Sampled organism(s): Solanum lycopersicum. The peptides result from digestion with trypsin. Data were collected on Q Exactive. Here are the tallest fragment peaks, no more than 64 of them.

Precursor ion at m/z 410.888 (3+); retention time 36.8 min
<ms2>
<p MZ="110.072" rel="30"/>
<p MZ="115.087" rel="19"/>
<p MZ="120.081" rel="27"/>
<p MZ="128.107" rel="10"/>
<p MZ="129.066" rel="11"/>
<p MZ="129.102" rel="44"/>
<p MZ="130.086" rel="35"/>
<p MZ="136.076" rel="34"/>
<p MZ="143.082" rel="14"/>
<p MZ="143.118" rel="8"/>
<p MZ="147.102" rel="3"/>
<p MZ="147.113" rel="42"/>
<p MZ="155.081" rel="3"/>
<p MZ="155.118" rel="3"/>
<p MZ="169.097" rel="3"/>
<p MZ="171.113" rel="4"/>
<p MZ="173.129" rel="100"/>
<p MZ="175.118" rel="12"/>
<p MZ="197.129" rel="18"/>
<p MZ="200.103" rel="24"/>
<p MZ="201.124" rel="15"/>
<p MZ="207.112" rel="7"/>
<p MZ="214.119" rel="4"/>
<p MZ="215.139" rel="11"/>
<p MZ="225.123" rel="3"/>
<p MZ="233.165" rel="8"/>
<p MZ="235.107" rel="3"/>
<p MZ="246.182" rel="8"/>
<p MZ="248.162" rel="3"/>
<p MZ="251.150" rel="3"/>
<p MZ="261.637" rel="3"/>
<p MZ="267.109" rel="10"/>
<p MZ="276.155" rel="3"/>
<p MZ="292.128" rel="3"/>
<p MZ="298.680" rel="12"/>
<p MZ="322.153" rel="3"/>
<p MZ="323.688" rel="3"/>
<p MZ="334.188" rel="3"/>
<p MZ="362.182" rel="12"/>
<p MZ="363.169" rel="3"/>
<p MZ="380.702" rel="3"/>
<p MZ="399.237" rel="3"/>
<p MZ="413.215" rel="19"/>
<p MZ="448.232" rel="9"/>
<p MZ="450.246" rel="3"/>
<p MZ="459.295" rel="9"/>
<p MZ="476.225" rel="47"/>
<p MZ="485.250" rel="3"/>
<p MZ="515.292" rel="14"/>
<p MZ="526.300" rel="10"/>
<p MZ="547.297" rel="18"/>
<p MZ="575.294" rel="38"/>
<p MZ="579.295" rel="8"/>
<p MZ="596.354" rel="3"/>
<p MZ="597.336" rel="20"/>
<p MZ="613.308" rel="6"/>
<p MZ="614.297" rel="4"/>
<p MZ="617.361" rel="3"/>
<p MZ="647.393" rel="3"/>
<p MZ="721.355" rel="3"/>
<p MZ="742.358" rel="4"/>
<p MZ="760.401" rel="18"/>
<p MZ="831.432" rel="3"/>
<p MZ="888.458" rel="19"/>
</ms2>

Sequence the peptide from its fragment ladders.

The precursor, m/z 410.888 with charge state 3+, has neutral mass 1229.642 Da.

The y ladder begins at 19.018 (water plus a proton) and is read from the C-terminus:
y1 147.113: +128.095 = K
y2 276.155: +129.042 = E
y3 413.215: +137.060 = H
y4 526.300: +113.085 = L/I
y5 597.336: +71.036 = A
y6 760.401: +163.065 = Y
y7 831.432: +71.031 = A
y8 888.458: +57.026 = G
The gap from the last y ion to the whole peptide (MH+) is 342.19, which corresponds to possibly R + W (order not shown)

So far the sequence reads (342.19 Da)GAYALHEK, with masses in place of the unread parts. Read L as L or I.

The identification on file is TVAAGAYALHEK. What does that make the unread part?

TVAA weighs 342.190, for the gap of 342.19.
Calculated mass 1229.640 Da; observed 1229.642 Da.

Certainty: 99%
Interpreted peaks: 110.072 = H immonium, 115.087 = internal AA-CO, 129.066 = internal AG, 129.102 = y1-H2O, 130.086 = y1-NH3, 136.076 = Y immonium, 143.082 = internal AA, 143.118 = internal VA-CO, 147.113 = y1, 171.113 = internal VA, 173.129 = a2, 200.103 = internal AAG, 201.124 = b2, 207.112 = y3++, 235.107 = internal AY, 251.150 = internal LH, 267.109 = internal HE, 276.155 = y2, 292.128 = internal GAY, 363.169 = internal AGAY, 380.702 = y6++, 413.215 = y3, 485.250 = internal YALH, 526.300 = y4, 597.336 = y5, 760.401 = y6, 831.432 = y7, 888.458 = y8